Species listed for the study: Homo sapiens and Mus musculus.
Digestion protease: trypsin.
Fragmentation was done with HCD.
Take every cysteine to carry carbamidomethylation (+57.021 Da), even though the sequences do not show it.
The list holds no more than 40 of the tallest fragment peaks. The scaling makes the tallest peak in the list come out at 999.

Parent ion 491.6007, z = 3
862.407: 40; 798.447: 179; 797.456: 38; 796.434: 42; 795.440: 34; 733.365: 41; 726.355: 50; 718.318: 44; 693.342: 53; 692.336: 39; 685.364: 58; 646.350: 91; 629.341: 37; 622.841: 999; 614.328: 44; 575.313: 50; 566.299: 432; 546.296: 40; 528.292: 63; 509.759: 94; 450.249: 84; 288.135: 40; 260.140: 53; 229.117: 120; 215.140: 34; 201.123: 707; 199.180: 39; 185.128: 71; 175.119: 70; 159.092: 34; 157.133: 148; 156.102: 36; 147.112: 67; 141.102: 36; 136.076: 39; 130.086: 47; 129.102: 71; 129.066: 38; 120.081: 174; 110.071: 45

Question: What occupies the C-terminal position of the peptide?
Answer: Arginine [R].

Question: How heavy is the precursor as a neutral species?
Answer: M = (m/z − 1.00728) × 3 = 1471.780 Da.

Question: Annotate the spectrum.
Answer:
* 175.12 = y1 +R
* 450.25 = y4 +GFA
* 733.37 = y7 +GPE
* 862.41 = y8 +E
* 509.76 = y9++ +R
* 566.30 = y10++ +L
* 622.84 = y11++ +L
* 229.12 = b2 +DI
* 797.46 = b7
* 614.33 = b11++
* 201.12 = a2
* 120.08 = immonium F

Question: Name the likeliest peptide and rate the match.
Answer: DILLREGPEGFAR
Certainty: confident, 99%

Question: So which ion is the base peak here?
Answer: The signal at m/z 622.841 is annotated y11++: the last 11 residues (LLREGPEGFAR), charge 2+.